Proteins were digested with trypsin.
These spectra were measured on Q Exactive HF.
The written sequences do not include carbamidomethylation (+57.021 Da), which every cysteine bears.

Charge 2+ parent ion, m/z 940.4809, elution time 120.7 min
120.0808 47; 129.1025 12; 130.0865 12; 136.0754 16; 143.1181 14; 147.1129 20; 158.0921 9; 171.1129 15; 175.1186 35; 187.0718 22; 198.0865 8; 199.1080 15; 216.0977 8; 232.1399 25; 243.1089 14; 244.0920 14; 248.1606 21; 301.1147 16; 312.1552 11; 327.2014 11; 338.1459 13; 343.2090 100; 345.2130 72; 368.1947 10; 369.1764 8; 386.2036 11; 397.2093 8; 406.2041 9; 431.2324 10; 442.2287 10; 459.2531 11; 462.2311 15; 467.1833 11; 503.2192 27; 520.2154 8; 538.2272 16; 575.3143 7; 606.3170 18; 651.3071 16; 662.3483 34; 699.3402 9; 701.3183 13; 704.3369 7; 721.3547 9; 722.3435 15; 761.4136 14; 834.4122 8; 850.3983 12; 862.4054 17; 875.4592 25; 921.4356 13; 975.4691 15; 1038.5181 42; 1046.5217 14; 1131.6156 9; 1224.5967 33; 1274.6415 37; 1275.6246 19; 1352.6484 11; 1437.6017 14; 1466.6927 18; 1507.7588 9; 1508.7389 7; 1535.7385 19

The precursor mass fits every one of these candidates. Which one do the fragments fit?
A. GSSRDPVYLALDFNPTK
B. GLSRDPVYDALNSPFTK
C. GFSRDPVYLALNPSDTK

Choose A, GSSRDPVYLALDFNPTK.

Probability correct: 0.99
Interpreted peaks:
* 120.0808 = imm F
* 129.1025 = y(1)-H2O
* 130.0865 = y(1)-NH3
* 136.0754 = imm Y
* 147.1129 = y(1)
* 248.1606 = y(2)
* 312.1552 = internal DPV
* 327.2014 = y(3)-H2O
* 345.2130 = y(3)
* 442.2287 = y(4)-NH3
* 459.2531 = y(4)
* 503.2192 = b(5)
* 606.3170 = y(5)
* 699.3402 = b(7)
* 721.3547 = y(6)
* 834.4122 = a(8)
* 862.4054 = b(8)
* 1046.5217 = b(10)
* 1274.6415 = b(12)
* 1507.7588 = a(14)
* 1535.7385 = b(14)
Probable second peptide in the scan: GGEGINQWYNVSLTEGR (2+), giving y(1) 175.1186, y(2) 232.1399, b(3) 244.0920, b(4) 301.1147, y(4) 462.2311, y(5) 575.3143, y(6) 662.3483, y(7) 761.4136, y(8) 875.4592, y(9) 1038.5181, y(10) 1224.5967, y(11) 1352.6484, y(12) 1466.6927